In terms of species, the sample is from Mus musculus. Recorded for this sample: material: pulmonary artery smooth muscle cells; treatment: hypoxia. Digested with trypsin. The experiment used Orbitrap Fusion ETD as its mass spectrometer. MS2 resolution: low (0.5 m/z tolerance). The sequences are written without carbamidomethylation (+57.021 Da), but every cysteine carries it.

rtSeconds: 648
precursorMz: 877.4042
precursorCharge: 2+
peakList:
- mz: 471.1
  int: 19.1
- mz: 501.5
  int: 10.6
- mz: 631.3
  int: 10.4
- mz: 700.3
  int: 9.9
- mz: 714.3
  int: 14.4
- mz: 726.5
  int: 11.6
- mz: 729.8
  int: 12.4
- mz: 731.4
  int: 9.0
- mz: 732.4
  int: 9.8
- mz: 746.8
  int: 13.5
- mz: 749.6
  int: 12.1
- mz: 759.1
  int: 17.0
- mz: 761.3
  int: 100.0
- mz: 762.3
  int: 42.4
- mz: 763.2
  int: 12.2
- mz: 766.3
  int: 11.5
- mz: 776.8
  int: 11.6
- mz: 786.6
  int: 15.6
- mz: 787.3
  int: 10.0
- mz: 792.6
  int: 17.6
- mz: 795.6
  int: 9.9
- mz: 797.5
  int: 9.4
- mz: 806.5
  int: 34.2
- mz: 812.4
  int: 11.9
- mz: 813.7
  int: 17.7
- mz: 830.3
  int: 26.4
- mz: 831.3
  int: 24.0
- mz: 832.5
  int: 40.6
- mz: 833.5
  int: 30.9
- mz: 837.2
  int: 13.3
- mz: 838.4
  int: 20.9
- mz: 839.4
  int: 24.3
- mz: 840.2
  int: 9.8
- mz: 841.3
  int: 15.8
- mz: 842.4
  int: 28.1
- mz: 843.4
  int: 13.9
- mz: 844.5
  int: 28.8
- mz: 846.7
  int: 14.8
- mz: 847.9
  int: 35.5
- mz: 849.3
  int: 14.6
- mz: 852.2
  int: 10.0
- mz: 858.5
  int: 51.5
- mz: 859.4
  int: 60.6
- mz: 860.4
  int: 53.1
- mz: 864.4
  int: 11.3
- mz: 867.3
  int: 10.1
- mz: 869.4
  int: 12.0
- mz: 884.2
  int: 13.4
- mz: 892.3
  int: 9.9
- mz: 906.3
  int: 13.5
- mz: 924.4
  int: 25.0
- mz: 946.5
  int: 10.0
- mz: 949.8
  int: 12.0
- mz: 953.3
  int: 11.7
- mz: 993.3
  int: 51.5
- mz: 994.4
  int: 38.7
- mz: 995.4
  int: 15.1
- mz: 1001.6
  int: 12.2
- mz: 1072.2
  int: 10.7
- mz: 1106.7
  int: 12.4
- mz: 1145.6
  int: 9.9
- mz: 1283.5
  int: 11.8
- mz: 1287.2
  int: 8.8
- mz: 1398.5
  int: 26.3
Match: AGKVDCQAYPQTCQK
Confidence: firm
Modified residues: only the fixed ones
Monoisotopic mass: 1752.7923 Da
Bonds covered: 5 of 14
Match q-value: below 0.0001
From protein: DnaJ homolog subfamily C member 10 (Dnajc10, Q9DC23)
Position in protein: 723-737
Neutral mass: 1752.794 Da
Order not shown by the fragments: A1-V4, Q7-A8, P10-K15
Peaks accounted for: y6 (761.3); y7 (924.4); y10 (1283.5); y11 (1398.5); b5 (471.1); b6 (631.3); b8 (830.3); b9 (993.3); y7-H2O (906.3); b8-H2O (812.4); y6 isotope (762.3); b9 isotope (994.4)